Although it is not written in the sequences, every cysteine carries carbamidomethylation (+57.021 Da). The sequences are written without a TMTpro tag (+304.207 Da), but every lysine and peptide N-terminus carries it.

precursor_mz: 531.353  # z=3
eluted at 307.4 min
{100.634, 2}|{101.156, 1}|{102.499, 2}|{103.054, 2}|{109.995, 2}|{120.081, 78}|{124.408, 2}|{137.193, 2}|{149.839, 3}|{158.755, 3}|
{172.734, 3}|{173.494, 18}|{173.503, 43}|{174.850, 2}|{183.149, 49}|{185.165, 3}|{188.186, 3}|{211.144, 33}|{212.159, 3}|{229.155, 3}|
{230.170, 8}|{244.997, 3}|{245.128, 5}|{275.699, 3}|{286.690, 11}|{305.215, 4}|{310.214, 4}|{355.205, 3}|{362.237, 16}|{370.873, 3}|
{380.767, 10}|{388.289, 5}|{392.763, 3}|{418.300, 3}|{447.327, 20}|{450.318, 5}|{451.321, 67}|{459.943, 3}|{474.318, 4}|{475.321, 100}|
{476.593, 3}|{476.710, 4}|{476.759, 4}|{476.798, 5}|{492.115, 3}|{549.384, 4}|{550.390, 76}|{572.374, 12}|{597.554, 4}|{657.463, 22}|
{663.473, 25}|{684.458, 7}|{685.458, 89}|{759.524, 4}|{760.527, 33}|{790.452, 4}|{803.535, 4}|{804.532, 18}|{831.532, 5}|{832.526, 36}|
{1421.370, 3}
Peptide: GLPLFPLVK
Confidence: 0.99
Bond coverage: 8 of 8
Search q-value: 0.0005
Species: Mus musculus
Measured neutral mass: 1591.037 Da
Order not shown by the fragments: none
Annotation: y_1 (451.321), y_2 (550.390), y_2++ (275.699), y_3 (663.473), y_4 (760.527), y_4++ (380.767), b_1 (362.237), b_2 (475.321), b_3 (572.374), b_4 (685.458), b_5 (832.526), a_2 (447.327), a_4 (657.463), a_5 (804.532), internal-LP-CO (183.149), internal-LP (211.144), internal-FP (245.128), internal-PLV (310.214), imm F (120.081), cleaved tag (305.215)

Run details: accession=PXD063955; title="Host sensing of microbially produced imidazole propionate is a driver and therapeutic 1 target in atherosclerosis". Sample species: Mus musculus. Protease for the digest: trypsin. The spectra come from Orbitrap Fusion, and fragmentation was by HCD.